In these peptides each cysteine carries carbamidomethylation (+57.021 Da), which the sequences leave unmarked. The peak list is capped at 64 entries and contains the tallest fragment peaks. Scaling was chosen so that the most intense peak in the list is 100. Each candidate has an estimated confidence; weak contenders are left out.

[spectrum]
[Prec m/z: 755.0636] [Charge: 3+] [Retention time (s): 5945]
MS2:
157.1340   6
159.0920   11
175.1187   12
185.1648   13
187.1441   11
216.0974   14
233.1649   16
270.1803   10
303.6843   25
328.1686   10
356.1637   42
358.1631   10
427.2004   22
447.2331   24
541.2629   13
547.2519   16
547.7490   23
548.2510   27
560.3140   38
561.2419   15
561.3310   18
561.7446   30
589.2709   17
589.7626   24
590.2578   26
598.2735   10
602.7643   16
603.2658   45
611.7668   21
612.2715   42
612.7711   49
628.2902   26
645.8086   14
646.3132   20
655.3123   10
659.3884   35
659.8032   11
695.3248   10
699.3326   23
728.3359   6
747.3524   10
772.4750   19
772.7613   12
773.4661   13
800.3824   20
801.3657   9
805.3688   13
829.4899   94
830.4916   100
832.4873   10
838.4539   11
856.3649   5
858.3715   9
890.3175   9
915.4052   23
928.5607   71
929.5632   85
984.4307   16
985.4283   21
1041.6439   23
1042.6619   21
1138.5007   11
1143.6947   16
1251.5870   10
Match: [Gln->pyro-Glu]-QMIAYHEAGHTIVGLVLSNAR
Estimated confidence: 0.99
Other contenders: none found
Molecular formula: C100H159N29O29S
Theoretical neutral mass: 2262.1579 Da
Error: +4.9 ppm
Share of listed intensity explained: 45%
Bond coverage: 14 of 20
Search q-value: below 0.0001
From protein: ATP-dependent zinc metalloprotease FtsH (ftsH, A0AAX1K1F0)
Species: Streptococcus mutans
Neutral mass: 2262.169 Da
Stretches of unproven order: Q1-I3, H6-E7, A8-G9, S18-A20
Peak assignments:
y1 175.1187
internal-IVG 270.1803
a3 328.1686
b3 356.1637
b4 427.2004
y4 447.2331
y5 560.3140
b10++ 561.2419
b5 590.2578
b11-H2O++ 602.7643
b11-NH3++ 603.2658
b11++ 611.7668
y6 659.3884
b12-NH3++ 659.8032
y7 772.4750
y8 829.4899
y8 iso1 830.4916
b7 856.3649
y9 928.5607
b9 984.4307
y10 1041.6439

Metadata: Sample origin: Streptococcus mutans serotype C. Sample conditions: material: cytoplasmic membrane; medium: Terleckyj defined medium; genotype: wild type. Proteins were cut into peptides with trypsin. These spectra were measured on Q Exactive HF.